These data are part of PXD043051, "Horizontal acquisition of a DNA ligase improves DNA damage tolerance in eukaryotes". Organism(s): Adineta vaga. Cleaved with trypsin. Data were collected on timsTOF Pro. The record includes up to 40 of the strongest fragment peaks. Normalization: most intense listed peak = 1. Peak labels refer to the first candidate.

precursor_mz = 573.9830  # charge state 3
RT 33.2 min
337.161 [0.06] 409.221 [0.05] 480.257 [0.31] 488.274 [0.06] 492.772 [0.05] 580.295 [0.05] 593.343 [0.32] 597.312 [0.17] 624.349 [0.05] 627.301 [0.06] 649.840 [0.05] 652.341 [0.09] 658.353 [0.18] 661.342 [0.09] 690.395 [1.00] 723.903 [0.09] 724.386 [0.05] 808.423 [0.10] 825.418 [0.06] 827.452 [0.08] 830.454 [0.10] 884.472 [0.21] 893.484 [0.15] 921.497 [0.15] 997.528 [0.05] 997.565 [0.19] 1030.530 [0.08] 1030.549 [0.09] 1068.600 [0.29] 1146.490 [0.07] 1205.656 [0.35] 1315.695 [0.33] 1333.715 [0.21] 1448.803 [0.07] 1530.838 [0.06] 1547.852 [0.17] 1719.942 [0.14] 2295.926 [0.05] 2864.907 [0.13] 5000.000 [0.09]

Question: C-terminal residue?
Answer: Arginine (R).

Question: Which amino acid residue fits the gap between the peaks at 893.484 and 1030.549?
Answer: Delta = 137.065; match: histidine (H) (residue mass 137.059).

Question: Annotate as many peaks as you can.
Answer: y3 +YAR 409.22 | y4 +A 480.26 | y5 +L 593.34 | y6 +P 690.40 | y7 +H 827.45 | y8 +G 884.47 | y9 +L 997.57 | y10 +A 1068.60 | y11 +H 1205.66 | y12 +Q 1333.72 | y13(2+) +I 723.90 | y14 +T 1547.85 | b6 652.34 | b9 +ALG 893.48 | b10 +H 1030.55 | y14-NH3 1530.84 | a6 624.35 | p 1719.94 | internal-QHA 337.16

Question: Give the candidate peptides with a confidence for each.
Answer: ATTIQHALGHPLAYAR (99%)

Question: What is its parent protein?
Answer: Uncharacterized protein (EDS130_LOCUS13556, A0A814E2Z2, Adineta ricciae), residues 101 to 116; the same sequence is also encoded elsewhere (other genes: 1).

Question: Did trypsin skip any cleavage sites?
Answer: No missed cleavages.

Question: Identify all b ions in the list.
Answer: b6, b9 and b10.